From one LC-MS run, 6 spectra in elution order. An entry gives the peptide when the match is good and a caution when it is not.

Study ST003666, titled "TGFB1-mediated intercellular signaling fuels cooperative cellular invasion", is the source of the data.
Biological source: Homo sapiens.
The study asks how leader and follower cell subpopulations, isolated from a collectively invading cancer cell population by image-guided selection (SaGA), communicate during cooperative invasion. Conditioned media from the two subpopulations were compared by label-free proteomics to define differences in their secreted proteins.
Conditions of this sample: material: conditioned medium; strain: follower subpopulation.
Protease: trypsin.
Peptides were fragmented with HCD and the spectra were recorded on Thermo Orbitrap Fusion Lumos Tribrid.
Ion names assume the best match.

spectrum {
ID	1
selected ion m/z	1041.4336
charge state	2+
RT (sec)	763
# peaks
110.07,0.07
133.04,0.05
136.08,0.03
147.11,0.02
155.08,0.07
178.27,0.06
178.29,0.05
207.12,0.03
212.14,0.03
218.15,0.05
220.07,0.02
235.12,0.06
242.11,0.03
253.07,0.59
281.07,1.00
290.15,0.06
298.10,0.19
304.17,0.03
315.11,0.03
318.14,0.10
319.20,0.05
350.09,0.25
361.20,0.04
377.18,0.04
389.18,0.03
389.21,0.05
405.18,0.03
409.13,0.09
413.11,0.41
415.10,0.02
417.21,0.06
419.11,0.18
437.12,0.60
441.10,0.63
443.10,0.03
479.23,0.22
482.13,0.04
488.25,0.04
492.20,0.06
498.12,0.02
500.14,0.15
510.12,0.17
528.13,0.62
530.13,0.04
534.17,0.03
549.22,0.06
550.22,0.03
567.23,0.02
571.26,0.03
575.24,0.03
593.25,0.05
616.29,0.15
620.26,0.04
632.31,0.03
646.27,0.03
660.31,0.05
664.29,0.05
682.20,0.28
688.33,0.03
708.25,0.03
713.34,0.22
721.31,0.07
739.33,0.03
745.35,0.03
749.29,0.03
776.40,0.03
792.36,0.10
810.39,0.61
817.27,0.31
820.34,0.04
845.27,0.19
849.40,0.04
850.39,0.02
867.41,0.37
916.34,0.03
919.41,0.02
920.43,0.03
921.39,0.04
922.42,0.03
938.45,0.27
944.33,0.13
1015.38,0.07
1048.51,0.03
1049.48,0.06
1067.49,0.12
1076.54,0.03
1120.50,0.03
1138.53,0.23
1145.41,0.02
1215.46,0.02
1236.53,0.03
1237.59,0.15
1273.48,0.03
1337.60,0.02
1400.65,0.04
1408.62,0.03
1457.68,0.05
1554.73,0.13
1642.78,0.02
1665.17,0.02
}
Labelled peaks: 110.07 immonium H, 133.04 immonium C(cam), 136.08 immonium Y, 147.11 y1, 155.08 int PG, 207.12 int PH-CO, 218.15 y2, 235.12 int PH, 242.11 int SPG, 253.07 a2, 281.07 b2, 298.10 int HC(cam), 318.14 int PGY, 319.20 y3, 405.18 int SPGY, 413.11 a3, 417.21 int PGYV, 441.10 b3, 479.23 y4, 488.25 int PGYVA, 492.20 int PPHC(cam), 500.14 a4, 510.12 b4-H2O, 528.13 b4, 567.23 int PHC(cam)TA, 593.25 int PPHC(cam)T, 616.29 y5, 664.29 int PPHC(cam)TA, 682.20 b6, 713.34 y6, 810.39 y7, 817.27 a7, 845.27 b7, 849.40 y8-H2O, 850.39 y8-NH3, 867.41 y8, 916.34 a8, 920.43 y9-H2O, 938.45 y9, 944.33 b8, 1015.38 b9, 1049.48 y10-H2O, 1067.49 y10, 1120.50 y11-H2O, 1138.53 y11, 1215.46 b11, 1237.59 y12, 1400.65 y13, 1457.68 y14, 1554.73 y15
Assignment: C(pyrocam)HC(cam)SPGYVAEAGPPHC(cam)TAK
Estimated probability: 75%
Neutral mass: 2080.853 Da

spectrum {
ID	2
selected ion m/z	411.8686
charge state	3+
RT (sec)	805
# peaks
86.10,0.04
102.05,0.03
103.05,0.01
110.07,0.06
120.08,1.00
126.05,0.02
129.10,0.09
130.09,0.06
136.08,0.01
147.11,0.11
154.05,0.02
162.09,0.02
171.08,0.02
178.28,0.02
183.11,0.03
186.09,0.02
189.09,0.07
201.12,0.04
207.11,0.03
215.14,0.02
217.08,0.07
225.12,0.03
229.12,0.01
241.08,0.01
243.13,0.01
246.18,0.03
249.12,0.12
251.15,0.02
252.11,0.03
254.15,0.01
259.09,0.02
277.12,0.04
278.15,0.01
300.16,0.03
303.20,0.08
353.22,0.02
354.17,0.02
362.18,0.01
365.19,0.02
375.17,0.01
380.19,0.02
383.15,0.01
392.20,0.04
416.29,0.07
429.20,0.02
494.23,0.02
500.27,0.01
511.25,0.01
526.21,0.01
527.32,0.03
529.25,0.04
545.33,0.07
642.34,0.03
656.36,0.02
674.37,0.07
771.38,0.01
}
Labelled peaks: 86.10 immonium L/I, 102.05 immonium E, 110.07 immonium H, 120.08 immonium F, 129.10 y1-H2O, 130.09 y1-NH3, 147.11 y1, 189.09 int SE-CO, 201.12 int EV-CO, 207.11 a2, 215.14 int EL-CO, 217.08 int SE, 225.12 int EL-H2O, 229.12 int EV, 243.13 int EL, 251.15 int LH, 252.11 int HN, 278.15 y2, 362.18 int ELH-H2O, 365.19 int LHN, 375.17 y3-NH3, 380.19 int ELH, 383.15 int HNM, 392.20 y3, 494.23 int ELHN, 511.25 y4-H2O, 529.25 y4, 642.34 y5, 771.38 y6
Assignment: FSEVELHNMK
Estimated probability: 95%
Neutral mass: 1232.584 Da
Cleavage: one end was not made by the enzyme

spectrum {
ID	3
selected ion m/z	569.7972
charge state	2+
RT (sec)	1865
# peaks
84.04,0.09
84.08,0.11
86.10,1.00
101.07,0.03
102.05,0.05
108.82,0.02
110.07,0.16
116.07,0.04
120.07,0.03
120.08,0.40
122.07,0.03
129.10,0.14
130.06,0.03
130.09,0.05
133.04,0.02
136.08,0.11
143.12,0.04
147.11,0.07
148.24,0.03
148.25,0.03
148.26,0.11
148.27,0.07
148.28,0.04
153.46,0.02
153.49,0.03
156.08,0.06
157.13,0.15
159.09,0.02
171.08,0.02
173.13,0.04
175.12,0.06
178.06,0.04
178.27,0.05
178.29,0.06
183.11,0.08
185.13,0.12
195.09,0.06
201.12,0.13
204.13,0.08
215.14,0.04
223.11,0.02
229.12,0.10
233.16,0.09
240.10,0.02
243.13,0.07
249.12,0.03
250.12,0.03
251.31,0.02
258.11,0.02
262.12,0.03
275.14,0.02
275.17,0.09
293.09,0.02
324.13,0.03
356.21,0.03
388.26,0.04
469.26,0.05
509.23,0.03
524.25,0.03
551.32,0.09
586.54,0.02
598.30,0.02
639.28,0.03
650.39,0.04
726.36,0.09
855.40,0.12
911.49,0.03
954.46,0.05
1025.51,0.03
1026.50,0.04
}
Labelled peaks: 84.04 immonium E-H2O, 86.10 immonium L/I, 101.07 immonium Q, 102.05 immonium E, 120.08 immonium F, 157.13 a2, 175.12 y1, 185.13 b2, 201.12 int VE-CO, 229.12 int VE, 240.10 int EQ-H2O, 258.11 int EQ, 469.26 y3, 598.30 y4, 726.36 y5, 855.40 y6, 954.46 y7, 1025.51 y8
Assignment: IAVEQEFFR
Estimated probability: 95%
Neutral mass: 1137.580 Da
Cleavage: one end was not made by the enzyme

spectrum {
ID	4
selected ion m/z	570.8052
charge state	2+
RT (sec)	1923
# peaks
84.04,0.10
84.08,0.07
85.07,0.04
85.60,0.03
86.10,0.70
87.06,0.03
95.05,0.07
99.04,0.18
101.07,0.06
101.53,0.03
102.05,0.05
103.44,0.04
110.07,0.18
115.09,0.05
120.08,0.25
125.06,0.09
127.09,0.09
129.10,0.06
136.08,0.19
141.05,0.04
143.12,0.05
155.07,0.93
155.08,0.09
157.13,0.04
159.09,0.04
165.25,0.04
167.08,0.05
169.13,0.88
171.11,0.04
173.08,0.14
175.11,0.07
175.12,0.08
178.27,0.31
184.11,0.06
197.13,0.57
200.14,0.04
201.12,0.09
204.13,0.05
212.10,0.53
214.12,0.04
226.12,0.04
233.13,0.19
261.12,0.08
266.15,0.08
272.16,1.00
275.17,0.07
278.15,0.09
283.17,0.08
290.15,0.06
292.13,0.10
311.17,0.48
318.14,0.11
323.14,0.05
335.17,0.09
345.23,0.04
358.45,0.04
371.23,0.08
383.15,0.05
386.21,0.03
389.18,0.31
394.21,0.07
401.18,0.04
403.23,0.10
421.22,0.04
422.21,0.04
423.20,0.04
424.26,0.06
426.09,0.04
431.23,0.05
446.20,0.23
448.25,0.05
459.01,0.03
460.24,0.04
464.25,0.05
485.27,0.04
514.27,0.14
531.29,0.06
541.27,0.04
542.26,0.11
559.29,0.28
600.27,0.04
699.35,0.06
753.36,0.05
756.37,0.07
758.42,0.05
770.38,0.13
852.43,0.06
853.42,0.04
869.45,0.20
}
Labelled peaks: 84.04 immonium Q-NH3, 86.10 immonium L/I, 87.06 immonium N, 101.07 immonium Q, 136.08 immonium Y, 143.12 a2, 171.11 b2, 175.11 y2, 272.16 y3, 311.17 int PNV, 318.14 int GPY, 371.23 y4, 389.18 int PYQ, 446.20 int GPYQ, 485.27 y5, 531.29 a5, 541.27 b5-H2O, 542.26 b5-NH3, 559.29 b5, 699.35 int PYQPNV, 753.36 b7-NH3, 770.38 b7, 852.43 b8-NH3, 869.45 b8
Assignment: IGPYQPNVPVG
Estimated probability: 99%
Neutral mass: 1139.596 Da
Cleavage: one end was not made by the enzyme

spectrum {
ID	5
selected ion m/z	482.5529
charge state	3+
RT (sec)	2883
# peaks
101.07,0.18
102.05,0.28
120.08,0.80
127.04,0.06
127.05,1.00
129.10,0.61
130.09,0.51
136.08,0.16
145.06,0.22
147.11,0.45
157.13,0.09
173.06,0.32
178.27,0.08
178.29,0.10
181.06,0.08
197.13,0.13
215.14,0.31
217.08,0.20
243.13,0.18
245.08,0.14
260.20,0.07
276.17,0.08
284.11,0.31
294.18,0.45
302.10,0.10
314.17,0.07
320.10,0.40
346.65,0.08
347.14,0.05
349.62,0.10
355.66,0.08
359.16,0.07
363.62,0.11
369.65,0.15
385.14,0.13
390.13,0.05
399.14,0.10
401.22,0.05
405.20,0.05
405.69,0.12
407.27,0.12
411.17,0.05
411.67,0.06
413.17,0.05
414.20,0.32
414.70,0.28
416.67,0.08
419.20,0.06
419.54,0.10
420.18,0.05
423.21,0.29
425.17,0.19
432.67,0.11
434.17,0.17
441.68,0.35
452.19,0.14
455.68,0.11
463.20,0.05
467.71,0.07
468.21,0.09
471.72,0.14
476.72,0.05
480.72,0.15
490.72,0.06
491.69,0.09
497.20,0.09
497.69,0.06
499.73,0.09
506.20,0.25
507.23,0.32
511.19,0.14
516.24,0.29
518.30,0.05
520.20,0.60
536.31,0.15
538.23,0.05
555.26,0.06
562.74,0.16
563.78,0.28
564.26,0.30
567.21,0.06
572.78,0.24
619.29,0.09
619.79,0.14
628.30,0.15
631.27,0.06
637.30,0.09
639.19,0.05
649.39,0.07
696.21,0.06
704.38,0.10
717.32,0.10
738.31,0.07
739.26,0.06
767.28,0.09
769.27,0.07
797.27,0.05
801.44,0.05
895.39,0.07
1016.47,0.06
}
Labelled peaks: 102.05 immonium E, 120.08 immonium F, 129.10 y1-H2O, 130.09 y1-NH3, 145.06 a2, 147.11 y1, 173.06 b2, 276.17 y2-H2O, 294.18 y2, 302.10 b3, 314.17 int ELA, 407.27 y3, 468.21 b5-H2O, 471.72 y8-H2O++, 480.72 y8++, 507.23 y9-H2O++, 516.24 y9++, 518.30 y4-H2O, 536.31 y4, 563.78 y10-H2O++, 564.26 y10-NH3++, 572.78 y10++, 628.30 y11-H2O++, 637.30 y11++, 639.19 b6, 649.39 y5
Assignment: GDELADSALEIFK + a calcium ion in place of two protons (+37.947 Da) (site open)
Estimated probability: 90%
Neutral mass: 1444.637 Da

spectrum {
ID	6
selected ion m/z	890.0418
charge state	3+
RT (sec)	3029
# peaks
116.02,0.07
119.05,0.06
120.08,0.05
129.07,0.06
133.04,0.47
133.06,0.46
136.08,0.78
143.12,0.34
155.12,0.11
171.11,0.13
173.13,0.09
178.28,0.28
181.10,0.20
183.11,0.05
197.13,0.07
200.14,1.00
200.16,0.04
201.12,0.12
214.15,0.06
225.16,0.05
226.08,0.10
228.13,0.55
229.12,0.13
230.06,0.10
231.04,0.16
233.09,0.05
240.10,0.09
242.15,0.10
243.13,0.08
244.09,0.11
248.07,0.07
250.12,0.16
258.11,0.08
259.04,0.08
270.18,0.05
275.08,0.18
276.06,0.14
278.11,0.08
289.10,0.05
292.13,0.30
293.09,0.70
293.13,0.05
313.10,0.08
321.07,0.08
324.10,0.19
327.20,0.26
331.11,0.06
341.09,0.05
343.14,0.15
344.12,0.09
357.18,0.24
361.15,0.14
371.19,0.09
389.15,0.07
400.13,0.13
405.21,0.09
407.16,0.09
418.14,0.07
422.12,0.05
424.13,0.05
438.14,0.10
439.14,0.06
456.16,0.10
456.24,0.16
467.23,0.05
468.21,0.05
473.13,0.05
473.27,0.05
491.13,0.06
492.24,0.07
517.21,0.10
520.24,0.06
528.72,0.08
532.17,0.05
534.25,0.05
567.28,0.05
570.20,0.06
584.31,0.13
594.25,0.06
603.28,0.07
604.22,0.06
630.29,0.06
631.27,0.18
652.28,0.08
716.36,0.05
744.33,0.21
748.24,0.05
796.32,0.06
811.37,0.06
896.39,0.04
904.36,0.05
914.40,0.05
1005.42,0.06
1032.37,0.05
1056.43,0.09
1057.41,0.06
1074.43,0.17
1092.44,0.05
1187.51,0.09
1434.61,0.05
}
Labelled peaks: 133.04 immonium C(cam), 133.06 y1, 136.08 immonium Y, 200.14 a2, 228.13 b2, 275.08 y2-H2O, 276.06 y2-NH3, 293.09 y2, 327.20 b3, 343.14 int SIC(cam)-H2O, 357.18 int VEQ, 361.15 int SIC(cam), 371.19 int QLE, 389.15 int ENY-H2O, 400.13 int EQC(cam)-H2O, 405.21 int LYQ, 407.16 int ENY, 418.14 int EQC(cam), 422.12 int C(cam)C(cam)T, 438.14 y3-H2O, 456.16 y3, 456.24 b4, 492.24 int SLYQ, 517.21 int VEQC(cam), 520.24 int LENY, 534.25 int YQLE, 567.28 b5-NH3, 570.20 y4, 584.31 b5, 744.33 b6, 904.36 b7, 1074.43 b9-H2O, 1092.44 b9, 1187.51 b10-H2O
Assignment: (cam)-GIVEQC(cam)C(cam)TSIC(cam)SLYQLENYC(cam)N
Estimated probability: 75%
Neutral mass: 2667.104 Da